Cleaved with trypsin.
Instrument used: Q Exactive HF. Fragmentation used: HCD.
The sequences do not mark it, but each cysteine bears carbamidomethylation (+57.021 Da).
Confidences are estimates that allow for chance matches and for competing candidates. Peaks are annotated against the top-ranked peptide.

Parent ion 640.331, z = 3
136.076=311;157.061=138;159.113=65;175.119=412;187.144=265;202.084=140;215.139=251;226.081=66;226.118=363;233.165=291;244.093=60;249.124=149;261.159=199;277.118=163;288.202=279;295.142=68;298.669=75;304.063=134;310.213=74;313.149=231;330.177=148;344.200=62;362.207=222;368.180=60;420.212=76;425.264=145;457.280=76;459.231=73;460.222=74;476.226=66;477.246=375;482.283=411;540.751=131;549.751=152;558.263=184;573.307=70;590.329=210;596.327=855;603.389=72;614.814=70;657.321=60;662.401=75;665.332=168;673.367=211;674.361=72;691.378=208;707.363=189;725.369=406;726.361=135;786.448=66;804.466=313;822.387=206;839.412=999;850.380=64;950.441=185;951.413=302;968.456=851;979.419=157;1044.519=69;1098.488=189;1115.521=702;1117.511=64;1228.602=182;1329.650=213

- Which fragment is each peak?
  y1	175.119
y2	288.202
y3	425.264
y4	482.283
y5	596.327
y5++	298.669
y6	725.369
y7	839.412
y7++	420.212
y8	968.456
y9	1115.521
y9++	558.263
y10	1228.602
y10++	614.814
y11	1329.650
y11++	665.332
b2	202.084
b3	330.177
b4	477.246
b5	590.329
b6	691.378
b7	804.466
y6-H2O	707.363
y7-NH3	822.387
y8-H2O	950.441
y9-NH3	1098.488
y9-NH3++	549.751
b3-NH3	313.149
b4-H2O	459.231
b4-NH3	460.222
b5-NH3	573.307
b6-H2O	673.367
b7-H2O	786.448
int LT-CO	187.144
int LT	215.139
int EN-H2O	226.081
int FL-CO	233.165
int EN	244.093
int FE-CO	249.124
int FL	261.159
int FE	277.118
int FLT-H2O	344.200
int FLT	362.207

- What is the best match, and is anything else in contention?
  SNKFLTLFENENGHIR - 99%

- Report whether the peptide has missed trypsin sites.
  1 left uncut: after K3.

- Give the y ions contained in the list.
  y1, y2, y3, y4, y5, y6, y7, y8, y9, y10 and y11.